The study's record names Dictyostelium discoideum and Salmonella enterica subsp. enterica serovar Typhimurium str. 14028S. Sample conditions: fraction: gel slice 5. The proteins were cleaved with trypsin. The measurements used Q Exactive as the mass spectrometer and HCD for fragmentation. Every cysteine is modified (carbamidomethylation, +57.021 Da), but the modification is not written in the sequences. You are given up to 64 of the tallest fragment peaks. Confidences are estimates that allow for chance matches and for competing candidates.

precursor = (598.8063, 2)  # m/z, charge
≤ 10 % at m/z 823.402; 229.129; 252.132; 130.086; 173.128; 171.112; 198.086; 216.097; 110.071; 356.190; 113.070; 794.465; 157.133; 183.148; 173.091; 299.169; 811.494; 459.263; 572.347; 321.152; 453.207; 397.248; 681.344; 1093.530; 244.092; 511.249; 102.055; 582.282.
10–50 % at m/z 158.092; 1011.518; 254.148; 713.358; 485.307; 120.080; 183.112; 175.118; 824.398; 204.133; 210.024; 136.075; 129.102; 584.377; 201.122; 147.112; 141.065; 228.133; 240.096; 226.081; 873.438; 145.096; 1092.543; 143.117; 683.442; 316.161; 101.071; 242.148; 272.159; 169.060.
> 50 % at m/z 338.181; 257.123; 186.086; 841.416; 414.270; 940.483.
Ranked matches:
1. NAAVQIFDYR (prob. 99%)
PTMs: none | Chemical formula: C54H81N15O16 | Mass error: -0.4 ppm | Cleavages seen: 7 of 9 | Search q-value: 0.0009 | Taxon: Dictyostelium discoideum | Precursor neutral mass: 1195.598 Da
Peak annotations: {"y2": 338.18, "b3": 257.12, "b2": 186.09, "y6": 841.42, "y7": 940.48, "a2": 158.09, "y8": 1011.52, "y5": 713.36, "imm(F)": 120.08, "y1": 175.12, "imm(Y)": 136.08, "internal-VQ": 228.13, "b3-NH3": 240.10, "internal-AV-CO": 143.12, "imm(Q)": 101.07, "internal-QI": 242.15, "b2-NH3": 169.06, "y6-H2O": 823.40, "a3": 229.13, "internal-AV": 171.11, "b4": 356.19, "internal-AVQ": 299.17, "y2-NH3": 321.15, "y3": 453.21}